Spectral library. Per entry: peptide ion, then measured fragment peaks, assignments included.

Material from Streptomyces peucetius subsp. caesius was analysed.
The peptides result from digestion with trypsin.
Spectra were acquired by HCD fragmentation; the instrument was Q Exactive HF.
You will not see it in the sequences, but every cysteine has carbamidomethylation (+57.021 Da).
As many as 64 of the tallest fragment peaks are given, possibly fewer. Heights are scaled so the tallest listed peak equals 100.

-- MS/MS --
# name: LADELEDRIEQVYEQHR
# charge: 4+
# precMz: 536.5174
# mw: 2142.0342
157.1335 -> 75 <a2>
158.0919 -> 10 <y1-NH3>
159.0762 -> 22 <internal-AD-CO>
175.1192 -> 63 <y1>
181.0607 -> 19
185.1288 -> 35 <b2>
187.0717 -> 34 <internal-AD>
197.1288 -> 13
199.0707 -> 12
215.1392 -> 18 <internal-EL-CO>
217.0815 -> 49 <internal-DE-CO>
224.1382 -> 13
226.1184 -> 9
243.1336 -> 14 <internal-EL>
245.0770 -> 67 <internal-DE>
265.1169 -> 12
299.0620 -> 43
300.1578 -> 10 <b3>
301.5076 -> 16
312.1776 -> 17 <y2>
316.1125 -> 15 <internal-ADE>
355.1642 -> 11
358.1606 -> 13 <y5-NH3 2+>
366.6739 -> 22 <y5 2+>
374.2385 -> 10
416.2078 -> 9 <y6 2+>
440.2371 -> 52 <y3>
471.7244 -> 9 <b8 2+>
511.2971 -> 12
514.2640 -> 12 <internal-LEDR>
552.2454 -> 10
569.2793 -> 54 <y4>
570.2715 -> 21
603.3285 -> 12
640.3350 -> 14
642.3138 -> 11
643.3057 -> 12
679.3549 -> 15 <y10 2+>
711.3773 -> 25
715.3185 -> 10 <y5-NH3>
732.3416 -> 100 <y5>
736.8695 -> 33 <y11 2+>
737.3608 -> 18
756.3821 -> 10
771.3629 -> 11
792.3763 -> 11 <y12-H2O 2+>
792.8721 -> 24 <y12-NH3 2+>
801.3871 -> 55 <y12 2+>
824.4607 -> 18
831.4122 -> 40 <y6>
849.4221 -> 12 <y13-NH3 2+>
849.9072 -> 9
857.9290 -> 60 <y13 2+>
884.4413 -> 17
895.5015 -> 11
913.4296 -> 13
913.9484 -> 18
922.4485 -> 19 <y14 2+>
942.4514 -> 11 <b8>
959.4656 -> 14 <y7>
980.4637 -> 15
1000.4457 -> 17
1128.5200 -> 16
1199.5654 -> 15
Conf.: 99%

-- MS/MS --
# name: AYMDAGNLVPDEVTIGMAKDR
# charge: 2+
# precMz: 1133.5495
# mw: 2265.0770
159.0769 -> 2
175.1195 -> 8 <y1>
207.1124 -> 7 <a2>
225.7010 -> 2
228.1348 -> 2 <internal-NL>
235.1077 -> 6 <b2>
243.1085 -> 4 <internal-AGN>
244.0927 -> 2 <internal-DAG>
247.0757 -> 2 <internal-MD>
258.1101 -> 2
285.1563 -> 4 <internal-GNL>
318.1120 -> 3 <internal-MDA>
328.1982 -> 2
342.1314 -> 2 <internal-PDE>
356.1922 -> 4 <internal-AGNL>
358.1342 -> 2 <internal-DAGN>
389.1512 -> 2
410.1404 -> 2 <internal-YMD>
410.2408 -> 3
418.2405 -> 2 <y3>
421.1726 -> 2
438.2349 -> 3
441.2000 -> 2 <internal-VPDE>
455.2641 -> 2
471.2227 -> 3
481.1781 -> 3 <b4>
489.1770 -> 2
489.2791 -> 4 <y4>
524.2284 -> 2
552.2068 -> 2 <b5>
585.2333 -> 2
602.2620 -> 2
634.2675 -> 2
636.3492 -> 3
666.3369 -> 3 <y12 2+>
677.3398 -> 10 <y6>
678.3569 -> 2
706.2496 -> 7 <b7-NH3>
723.2771 -> 3 <b7>
735.4116 -> 5
787.3621 -> 2
790.4272 -> 2 <y7>
791.3406 -> 2
818.3532 -> 3 <b8-H2O>
819.3420 -> 5 <b8-NH3>
836.3584 -> 11 <b8>
890.4117 -> 2
891.4741 -> 5 <y8>
918.4066 -> 3 <b9-NH3>
935.4329 -> 2 <b9>
990.5427 -> 4 <y9>
1034.5195 -> 2
1102.5790 -> 2
1119.5830 -> 12 <y10>
1157.5458 -> 4
1234.6160 -> 3 <y11>
1313.6494 -> 4 <y12-H2O>
1314.6493 -> 4 <y12-NH3>
1331.6646 -> 100 <y12>
1430.7336 -> 22 <y13>
1543.8091 -> 7 <y14>
1657.8416 -> 4 <y15>
1714.8912 -> 5 <y16>
1901.9771 -> 2
Conf.: 99%